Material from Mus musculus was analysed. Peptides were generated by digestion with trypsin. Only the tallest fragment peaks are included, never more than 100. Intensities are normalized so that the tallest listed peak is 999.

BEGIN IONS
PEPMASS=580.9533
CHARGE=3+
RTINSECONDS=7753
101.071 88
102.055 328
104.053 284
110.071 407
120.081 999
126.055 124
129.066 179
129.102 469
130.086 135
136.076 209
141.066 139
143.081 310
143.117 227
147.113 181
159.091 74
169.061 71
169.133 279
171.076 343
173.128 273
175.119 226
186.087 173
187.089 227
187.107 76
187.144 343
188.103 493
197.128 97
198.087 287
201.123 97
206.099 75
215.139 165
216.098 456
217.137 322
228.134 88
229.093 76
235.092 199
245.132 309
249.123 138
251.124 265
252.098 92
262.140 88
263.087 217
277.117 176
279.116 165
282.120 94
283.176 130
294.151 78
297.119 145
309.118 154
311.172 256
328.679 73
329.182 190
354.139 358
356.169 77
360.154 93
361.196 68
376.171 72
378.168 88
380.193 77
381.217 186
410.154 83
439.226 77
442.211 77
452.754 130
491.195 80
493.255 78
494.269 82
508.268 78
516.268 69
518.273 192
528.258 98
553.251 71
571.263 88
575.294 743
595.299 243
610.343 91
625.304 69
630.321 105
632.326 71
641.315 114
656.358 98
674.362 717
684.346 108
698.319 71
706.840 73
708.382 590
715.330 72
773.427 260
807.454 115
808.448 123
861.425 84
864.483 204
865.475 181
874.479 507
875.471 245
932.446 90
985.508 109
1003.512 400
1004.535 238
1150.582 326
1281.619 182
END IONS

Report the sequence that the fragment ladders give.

A precursor at m/z 580.9533 with charge 3+ means a neutral mass of 1739.838 Da.

Take water plus a proton (19.018) as the start and read the y series from the C-terminus:
y1 147.113: +128.095 = K
y3 381.217: +234.104 = possibly A + Y, or F + S, or H + P
y4 518.273: +137.056 = H
y5 575.294: +57.021 = G
y6 674.362: +99.068 = V
y7 773.427: +99.065 = V
y8 874.479: +101.052 = T
y9 1003.512: +129.033 = E
y10 1150.582: +147.070 = F
y11 1281.619: +131.037 = M
Gap between the last y ion and the whole peptide (MH+): 459.23 = residues left unassigned

b ladder as read from the N-terminus, with a proton (1.007) as the base:
b2 216.098: +215.091 = possibly N + T, or Q + S
b3 329.182: +113.084 = L/I

From b 329.182, y 1281.619 and the neutral mass: 131.05 = M

So far the sequence reads [215.091]LMMFETVVGH[234.104]K, with masses in place of the unread parts. L = Leu or Ile.

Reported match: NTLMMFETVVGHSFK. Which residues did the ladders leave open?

215.091 = NT (calculated 215.091)
234.104 = SF (calculated 234.100)
Its calculated mass is 1739.837 Da, and the precursor gives 1739.838.

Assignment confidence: very strong
Labelled peaks: y1 (147.11), y3 (381.22), y4 (518.27), y5 (575.29), y6 (674.36), y7 (773.43), y8 (874.48), y9 (1003.51), y10 (1150.58), y11 (1281.62), y11++ (641.32), y12++ (706.84), b2 (216.10), b3 (329.18), y1-H2O (129.10), y1-NH3 (130.09), y4-NH3++ (251.12), y6-H2O (656.36), y6-H2O++ (328.68), y9-H2O (985.51), y9-H2O++ (493.26), y12-NH3++ (698.32), b2-H2O (198.09), b3-H2O (311.17), b4-H2O (442.21), b13-H2O++ (715.33), a2 (188.10), internal TV-CO (173.13), internal TL-CO (187.14), internal TL-H2O (197.13), internal TV (201.12), internal TL (215.14), internal LM-CO (217.14), internal MM-CO (235.09), internal LM (245.13), internal FE-CO (249.12), internal MM (263.09), internal FE (277.12), internal MF (279.12), internal GHS (282.12), internal FET-H2O (360.15), internal LMM (376.17), internal FET (378.17), internal MMF (410.15), Imm-E (102.06), Imm-M (104.05), Imm-H (110.07), Imm-F (120.08)